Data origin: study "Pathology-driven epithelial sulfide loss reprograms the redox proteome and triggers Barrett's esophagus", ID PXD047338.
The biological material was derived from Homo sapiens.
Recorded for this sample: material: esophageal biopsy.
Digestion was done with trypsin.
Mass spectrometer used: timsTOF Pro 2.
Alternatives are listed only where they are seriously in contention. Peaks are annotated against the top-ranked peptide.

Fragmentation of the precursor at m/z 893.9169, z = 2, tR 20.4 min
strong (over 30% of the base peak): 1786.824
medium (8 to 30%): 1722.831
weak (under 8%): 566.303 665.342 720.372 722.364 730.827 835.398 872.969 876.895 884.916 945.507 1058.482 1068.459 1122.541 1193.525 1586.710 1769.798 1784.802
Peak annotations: parent-H2O++ 884.92; b6+ 665.34; y14+ 1586.71; y6+ 720.37; y7+ 835.40; y11+ 1193.53; b7+ 722.36
Call: TVQQHAGETDPVTTM(ox)R
Posterior probability: 90%
PTMs: oxidation on M15 | Elemental formula: C72H119N23O28S | Monoisotopic mass: 1785.8316 Da | Precursor mass error: -6.9 ppm | Matched intensity: 12% | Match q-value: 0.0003 | Protein match: Hydroxyacylglutathione hydrolase, mitochondrial (HAGH, Q16775) | Taxon: Homo sapiens | Order not fixed by the main ion series: T1-V2, Q3-H5, E8-T9, P11-R16